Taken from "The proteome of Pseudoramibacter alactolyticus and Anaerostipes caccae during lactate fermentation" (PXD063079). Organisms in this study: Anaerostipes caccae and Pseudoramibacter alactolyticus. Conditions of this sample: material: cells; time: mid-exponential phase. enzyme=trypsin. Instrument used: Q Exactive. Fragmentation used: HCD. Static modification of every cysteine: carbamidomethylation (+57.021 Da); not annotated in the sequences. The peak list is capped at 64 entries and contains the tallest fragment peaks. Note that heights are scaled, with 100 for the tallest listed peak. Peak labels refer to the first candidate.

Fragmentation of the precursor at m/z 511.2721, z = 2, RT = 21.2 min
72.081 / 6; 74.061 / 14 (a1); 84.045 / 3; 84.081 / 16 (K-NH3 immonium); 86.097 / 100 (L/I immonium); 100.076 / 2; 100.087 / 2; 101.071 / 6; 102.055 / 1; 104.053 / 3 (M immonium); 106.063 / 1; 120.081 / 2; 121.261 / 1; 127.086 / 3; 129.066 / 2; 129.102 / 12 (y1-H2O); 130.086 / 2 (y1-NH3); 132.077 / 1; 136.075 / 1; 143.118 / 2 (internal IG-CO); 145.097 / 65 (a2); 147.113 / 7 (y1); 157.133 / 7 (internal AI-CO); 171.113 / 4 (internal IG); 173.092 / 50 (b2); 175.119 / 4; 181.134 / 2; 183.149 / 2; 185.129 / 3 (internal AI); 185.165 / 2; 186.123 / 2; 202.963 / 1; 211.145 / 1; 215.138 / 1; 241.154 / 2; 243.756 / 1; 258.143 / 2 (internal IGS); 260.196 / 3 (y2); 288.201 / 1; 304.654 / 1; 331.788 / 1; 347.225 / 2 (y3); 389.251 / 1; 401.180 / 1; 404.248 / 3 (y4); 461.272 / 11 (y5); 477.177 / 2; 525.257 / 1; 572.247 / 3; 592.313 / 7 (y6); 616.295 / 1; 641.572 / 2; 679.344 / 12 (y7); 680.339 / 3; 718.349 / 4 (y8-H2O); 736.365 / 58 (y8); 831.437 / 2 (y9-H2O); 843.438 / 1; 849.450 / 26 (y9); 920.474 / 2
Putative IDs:
1. TAIGSMGGSLK (99%)
Chemical formula: C42H76N12O15S
Calculated mass: 1020.5274 Da
Precursor mass error: +2.2 ppm
Share of listed intensity explained: 85%
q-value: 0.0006
Measured neutral mass: 1020.530 Da
Residues whose order the peaks leave open: T1-A2